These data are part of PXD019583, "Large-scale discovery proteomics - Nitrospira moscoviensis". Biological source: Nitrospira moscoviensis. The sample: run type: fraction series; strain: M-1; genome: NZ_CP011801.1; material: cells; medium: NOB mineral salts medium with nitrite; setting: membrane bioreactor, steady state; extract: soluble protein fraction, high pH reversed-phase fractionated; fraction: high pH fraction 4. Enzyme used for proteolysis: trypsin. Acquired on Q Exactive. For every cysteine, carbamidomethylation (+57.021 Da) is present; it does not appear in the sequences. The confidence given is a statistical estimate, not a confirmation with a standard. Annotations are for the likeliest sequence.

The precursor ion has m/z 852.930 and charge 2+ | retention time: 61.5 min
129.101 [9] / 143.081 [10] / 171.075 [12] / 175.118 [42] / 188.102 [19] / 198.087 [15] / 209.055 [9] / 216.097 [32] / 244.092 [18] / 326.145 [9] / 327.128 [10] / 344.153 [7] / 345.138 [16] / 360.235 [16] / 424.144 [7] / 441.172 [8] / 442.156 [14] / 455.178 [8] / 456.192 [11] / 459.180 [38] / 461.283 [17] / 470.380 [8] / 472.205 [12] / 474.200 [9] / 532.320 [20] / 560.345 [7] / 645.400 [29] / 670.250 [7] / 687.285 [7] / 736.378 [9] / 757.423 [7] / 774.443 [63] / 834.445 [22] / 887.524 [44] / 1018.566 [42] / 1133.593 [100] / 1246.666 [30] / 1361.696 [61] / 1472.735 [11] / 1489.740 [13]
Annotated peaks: 1133.593 -> y10 | 774.443 -> y7 | 1361.696 -> y12 | 887.524 -> y8 | 1018.566 -> y9 | 175.118 -> y1 | 459.180 -> b4 | 216.097 -> b2 | 1246.666 -> y11 | 645.400 -> y6 | 532.320 -> y5 | 188.102 -> a2 | 244.092 -> internal QD | 461.283 -> y4 | 360.235 -> y3 | 345.138 -> internal TQD | 198.087 -> b2-H2O | 442.156 -> b4-NH3 | 1489.740 -> y13 | 472.205 -> internal QDID | 1472.735 -> y13-NH3 | 327.128 -> b3-NH3 | 736.378 -> y13-H2O++ | 326.145 -> b3-H2O | 441.172 -> b4-H2O | 757.423 -> y7-NH3 | 344.153 -> b3 | 687.285 -> b6
Rank 1: NTQDIDMIELATGKR
Confidence: 99%
Formula: C70H121N21O26S
Explained intensity: 86%
Bonds covered: 12 of 14
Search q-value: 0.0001
Neutral mass: 1703.845 Da